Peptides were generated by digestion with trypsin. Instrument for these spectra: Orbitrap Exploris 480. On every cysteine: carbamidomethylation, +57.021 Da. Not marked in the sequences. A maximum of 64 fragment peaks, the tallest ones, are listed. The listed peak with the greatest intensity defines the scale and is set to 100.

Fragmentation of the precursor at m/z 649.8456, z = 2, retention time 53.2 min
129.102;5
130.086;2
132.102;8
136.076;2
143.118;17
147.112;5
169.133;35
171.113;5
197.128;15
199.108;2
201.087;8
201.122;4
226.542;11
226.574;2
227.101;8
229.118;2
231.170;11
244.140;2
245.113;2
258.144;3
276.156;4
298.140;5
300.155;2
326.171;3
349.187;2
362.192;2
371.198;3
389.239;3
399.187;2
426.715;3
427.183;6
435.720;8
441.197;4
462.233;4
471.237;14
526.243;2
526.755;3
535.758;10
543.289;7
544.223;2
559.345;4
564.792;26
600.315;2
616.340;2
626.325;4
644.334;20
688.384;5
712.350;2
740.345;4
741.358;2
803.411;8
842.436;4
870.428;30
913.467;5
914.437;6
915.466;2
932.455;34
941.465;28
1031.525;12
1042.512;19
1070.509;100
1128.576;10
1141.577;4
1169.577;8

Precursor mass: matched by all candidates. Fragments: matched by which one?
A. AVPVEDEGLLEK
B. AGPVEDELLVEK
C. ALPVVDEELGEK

A. b and y ions matched: 12 for A, 2 for B and 2 for C.

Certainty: almost certain, 99%
Assigned peaks: 932.455 (y8), 564.792 (y10++), 143.118 (a2), 1031.525 (y9), 1128.576 (y10), 803.411 (y7), 914.437 (y8-H2O), 171.113 (b2), 688.384 (y6), 147.112 (y1), 129.102 (y1-H2O), 740.345 (b7), 276.156 (y2), 559.345 (y5), 441.197 (internal PVED), 389.239 (y3), 258.144 (y2-H2O), 326.171 (internal PVE), 712.350 (a7), 130.086 (y1-NH3), 300.155 (internal EGL)